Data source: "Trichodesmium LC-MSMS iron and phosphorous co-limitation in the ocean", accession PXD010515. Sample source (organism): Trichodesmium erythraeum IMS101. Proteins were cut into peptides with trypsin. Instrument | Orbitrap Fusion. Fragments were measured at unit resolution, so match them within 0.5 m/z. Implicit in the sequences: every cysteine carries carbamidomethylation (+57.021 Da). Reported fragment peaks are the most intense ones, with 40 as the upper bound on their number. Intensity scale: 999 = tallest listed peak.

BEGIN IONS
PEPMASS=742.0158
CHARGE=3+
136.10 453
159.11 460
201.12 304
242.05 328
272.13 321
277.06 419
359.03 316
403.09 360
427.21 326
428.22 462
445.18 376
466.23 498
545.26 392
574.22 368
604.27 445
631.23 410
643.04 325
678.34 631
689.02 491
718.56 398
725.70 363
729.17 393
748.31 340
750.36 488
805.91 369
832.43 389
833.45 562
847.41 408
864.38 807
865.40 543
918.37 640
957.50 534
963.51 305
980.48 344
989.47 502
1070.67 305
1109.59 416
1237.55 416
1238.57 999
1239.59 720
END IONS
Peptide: NSWGIVDVDDCVNGAQYLAK (confidence 90%)
Modifications: only the fixed ones
Elemental formula: C96H146N26O33S
Monoisotopic mass: 2223.0266 Da
Precursor error: -0.5 ppm
Bond coverage: 5 of 19
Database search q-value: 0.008
Protein match: Peptidase S9, prolyl oligopeptidase active site region (Tery_1371, Q115Z2)
Position in protein: 458-477
Order taken from the database: N1-G4, I5-D9, D10-C11, G14-K20
Fragment annotation: 136.10 -> immonium Y; 159.11 -> immonium W; 445.18 -> b4; 604.27 -> y5-H2O; 631.23 -> b11++; 750.36 -> y7; 864.38 -> y8; 865.40 -> y8 isotope; 963.51 -> y9; 1238.57 -> y11; 1239.59 -> y11 isotope